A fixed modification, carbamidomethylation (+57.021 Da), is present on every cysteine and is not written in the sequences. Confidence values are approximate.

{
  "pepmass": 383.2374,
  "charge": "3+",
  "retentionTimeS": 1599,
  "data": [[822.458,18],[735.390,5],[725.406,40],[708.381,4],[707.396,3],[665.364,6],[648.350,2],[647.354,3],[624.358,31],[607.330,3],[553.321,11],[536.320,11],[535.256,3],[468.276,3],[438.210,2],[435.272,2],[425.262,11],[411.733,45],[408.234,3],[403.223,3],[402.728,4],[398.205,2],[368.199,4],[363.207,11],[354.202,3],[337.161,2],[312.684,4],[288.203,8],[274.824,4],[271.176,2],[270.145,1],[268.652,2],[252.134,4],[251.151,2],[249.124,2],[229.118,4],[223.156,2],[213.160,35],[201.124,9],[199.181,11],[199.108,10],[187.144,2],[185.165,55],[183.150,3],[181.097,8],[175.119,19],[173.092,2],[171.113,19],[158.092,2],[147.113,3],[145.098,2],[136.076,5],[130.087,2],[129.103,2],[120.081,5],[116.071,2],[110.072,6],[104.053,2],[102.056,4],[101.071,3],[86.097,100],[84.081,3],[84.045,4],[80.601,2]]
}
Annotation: 175.119: y(1)+ +R | 288.203: y(2)+ +I | 425.262: y(3)+ +H | 553.321: y(4)+ +Q | 624.358: y(5)+ +A | 312.684: y(5)++ | 725.406: y(6)+ +T | 363.207: y(6)++ | 822.458: y(7)+ +P | 411.733: y(7)++ | 274.824: y(7)+++ | 468.276: y(8)++ +I | 213.160: b(2)+ +VL | 158.092: y(1)-NH3+ | 271.176: y(2)-NH3+ | 408.234: y(3)-NH3+ | 268.652: y(4)-NH3++ | 607.330: y(5)-NH3+ | 707.396: y(6)-H2O+ | 708.381: y(6)-NH3+ | 354.202: y(6)-H2O++ | 402.728: y(7)-H2O++ | 403.223: y(7)-NH3++ | 185.165: a(2)+ | 145.098: int(TA-CO) | 171.113: int(PT-CO) | 173.092: int(TA) | 181.097: int(PT-H2O) | 199.108: int(PT) | 223.156: int(HI-CO) | 251.151: int(HI) | 252.134: int(PTA-H2O) | 270.145: int(PTA) | 337.161: int(AQH) | 398.205: int(PTAQ) | 438.210: int(TAQH) | 648.350: int(PTAQHI) | 84.045: imm. Q-NH3 | 86.097: imm. L/I | 101.071: imm. Q | 110.072: imm. H
Sequences that fit:
  VLIPTAQHIR [99%]
Modifications: none
Monoisotopic mass: 1146.6873 Da
Mass error: +2.6 ppm
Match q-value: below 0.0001
Measured neutral mass: 1146.690 Da
Stretches of unproven order: V1-L2

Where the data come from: Apparently 1 µg total protein injected on a Q Exactive with a 12 cm column at room temperature; acetic acid may have been used in extraction. Digestion was done with trypsin. Fragmentation = HCD.